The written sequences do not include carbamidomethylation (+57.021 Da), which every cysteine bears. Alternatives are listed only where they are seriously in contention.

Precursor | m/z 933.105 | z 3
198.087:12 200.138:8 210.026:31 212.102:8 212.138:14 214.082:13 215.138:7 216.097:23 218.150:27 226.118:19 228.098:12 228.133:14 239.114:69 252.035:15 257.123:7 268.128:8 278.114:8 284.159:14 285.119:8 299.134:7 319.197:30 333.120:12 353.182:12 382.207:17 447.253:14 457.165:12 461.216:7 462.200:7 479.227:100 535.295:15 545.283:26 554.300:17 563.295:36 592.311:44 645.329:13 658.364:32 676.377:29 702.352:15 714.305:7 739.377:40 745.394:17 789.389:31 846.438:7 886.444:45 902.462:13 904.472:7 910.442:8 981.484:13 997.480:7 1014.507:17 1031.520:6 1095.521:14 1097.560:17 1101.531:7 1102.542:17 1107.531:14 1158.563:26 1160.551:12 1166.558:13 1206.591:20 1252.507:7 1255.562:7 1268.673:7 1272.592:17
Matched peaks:
218.15	y2
319.20	y3
479.23	y4
592.31	y5
739.38	y6
886.44	y7
1014.51	y8
1101.53	y9
1158.56	y10
1272.59	y11
239.11	b2
563.30	b6
676.38	b7
382.21	b8(2+)
910.44	b9
981.48	b10
1095.52	b11
1166.56	b12
200.14	y2-H2O
461.22	y4-H2O
462.20	y4-NH3
997.48	y8-NH3
1255.56	y11-NH3
545.28	b6-H2O
658.36	b7-H2O
745.39	b8-H2O
1031.52	b11-CH4SO
535.30	a6
198.09	internal NT-H2O
212.10	internal GPG
216.10	internal NT
257.12	internal ANA
333.12	internal M[Oxidation]AN
Top hit: HTGPGILSM[Oxidation]ANAGSNTNGSQFFICTAK
Probability correct: 99%
PTMs: oxidation on M9 | Chemical formula: C118H185N35O40S2 | Share of listed intensity explained: 65% | Bond coverage: 18 of 26

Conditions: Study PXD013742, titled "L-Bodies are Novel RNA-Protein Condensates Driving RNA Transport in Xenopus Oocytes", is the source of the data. Organism(s): Xenopus laevis. The protein sample was treated with trypsin for digestion. Recorded on Q Exactive.